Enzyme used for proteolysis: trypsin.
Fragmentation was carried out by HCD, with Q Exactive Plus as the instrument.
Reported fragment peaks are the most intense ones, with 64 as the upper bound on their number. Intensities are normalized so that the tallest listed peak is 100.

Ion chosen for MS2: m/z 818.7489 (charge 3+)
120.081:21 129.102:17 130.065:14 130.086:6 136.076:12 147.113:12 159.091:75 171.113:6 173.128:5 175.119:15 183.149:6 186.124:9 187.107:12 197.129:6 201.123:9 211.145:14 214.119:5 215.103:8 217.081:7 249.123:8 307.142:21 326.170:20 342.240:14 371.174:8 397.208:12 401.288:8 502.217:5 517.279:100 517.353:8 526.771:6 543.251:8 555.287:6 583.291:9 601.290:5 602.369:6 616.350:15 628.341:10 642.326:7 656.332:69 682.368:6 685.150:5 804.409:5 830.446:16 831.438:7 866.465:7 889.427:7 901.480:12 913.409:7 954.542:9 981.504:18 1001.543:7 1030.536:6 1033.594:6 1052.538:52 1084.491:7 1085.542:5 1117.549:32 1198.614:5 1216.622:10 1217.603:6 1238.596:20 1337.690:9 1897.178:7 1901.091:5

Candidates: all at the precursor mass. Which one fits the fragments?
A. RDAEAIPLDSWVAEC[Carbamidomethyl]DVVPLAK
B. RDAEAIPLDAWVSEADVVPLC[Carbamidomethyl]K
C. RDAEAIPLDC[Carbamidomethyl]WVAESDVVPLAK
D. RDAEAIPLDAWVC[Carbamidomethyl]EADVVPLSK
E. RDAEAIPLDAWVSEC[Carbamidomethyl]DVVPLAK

Answer: B
Matched b and y fragment ions: 7 for A, 17 for B, 5 for C, 11 for D and 13 for E.

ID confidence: 99%
Annotation: 147.113 is y1+ | 307.142 is y2+ | 517.279 is y4+ | 616.350 is y5+ | 830.446 is y7+ | 901.480 is y8+ | 1030.536 is y9+ | 1117.549 is y10+ | 1216.622 is y11+ | 543.251 is b5+ | 656.332 is b6+ | 866.465 is b8+ | 981.504 is b9+ | 1052.538 is b10+ | 526.771 is b10++ | 1238.596 is b11+ | 1337.690 is b12+ | 129.102 is y1-H2O+ | 130.086 is y1-NH3+ | 1198.614 is y11-H2O+ | 628.341 is a6+ | 183.149 is internal-IP-CO | 187.107 is internal-VS | 197.129 is internal-VP | 211.145 is internal-IP | 215.103 is internal-DV | 217.081 is internal-SE | 326.170 is internal-PLD | 371.174 is internal-PLC[Carbamidomethyl] | 397.208 is internal-PLDA | 583.291 is internal-PLDAW | 159.091 is imm. W